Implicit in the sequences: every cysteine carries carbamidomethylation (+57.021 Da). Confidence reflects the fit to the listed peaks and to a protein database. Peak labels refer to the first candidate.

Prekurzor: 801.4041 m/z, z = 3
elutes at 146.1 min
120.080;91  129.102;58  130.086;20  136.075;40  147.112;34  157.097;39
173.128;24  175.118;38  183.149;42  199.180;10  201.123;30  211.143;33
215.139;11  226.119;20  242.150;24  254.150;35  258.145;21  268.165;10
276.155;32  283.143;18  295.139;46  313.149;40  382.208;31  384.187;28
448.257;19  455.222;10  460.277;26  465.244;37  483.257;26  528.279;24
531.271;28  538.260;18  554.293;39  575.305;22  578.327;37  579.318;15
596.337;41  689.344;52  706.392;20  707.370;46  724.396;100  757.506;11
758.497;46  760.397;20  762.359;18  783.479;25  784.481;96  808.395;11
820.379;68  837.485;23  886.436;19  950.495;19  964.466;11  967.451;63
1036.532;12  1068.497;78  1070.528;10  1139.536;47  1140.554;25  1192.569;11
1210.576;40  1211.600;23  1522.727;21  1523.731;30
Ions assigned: 120.080 -> imm F, 129.102 -> a1, 130.086 -> y1-NH3, 147.112 -> y1, 157.097 -> b1, 254.150 -> b2, 258.145 -> y2-H2O, 268.165 -> int. PIG, 276.155 -> y2, 295.139 -> int. QPS-H2O, 313.149 -> int. QPS, 382.208 -> int. PIGN, 384.187 -> int. PSQA, 455.222 -> int. PSQAA, 460.277 -> y4, 483.257 -> int. PIGNT, 575.305 -> y5, 596.337 -> int. PIGNTI, 689.344 -> y6, 820.379 -> y7, 967.451 -> y8, 1068.497 -> y9, 1139.536 -> y10, 1192.569 -> y11-H2O, 1210.576 -> y11, 1522.727 -> y14, 1523.731 -> y14+i
Proposed peptide: (carb)-LPIGNTIQPSQAATFMNDAIEK
ID confidence: confident, 99%
Monoisotopic mass: 2401.1948 Da | Mass error: -1.8 ppm | Intensity explained: 49% | Protein match: U4/U6 small nuclear ribonucleoprotein Prp3 (PRPF3, O43395) | Position in protein: 181-202 | Neutral mass: 2401.190 Da | Order not fixed by the main ion series: I3-Q8, P9-Q11, A19-I20

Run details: The sample under study is from Homo sapiens. The sample: run type: fraction series; strain: HEK293; material: cells; dose: 1 mg peptide; fraction: 01. Peptides were generated by digestion with trypsin. Fragmented by HCD.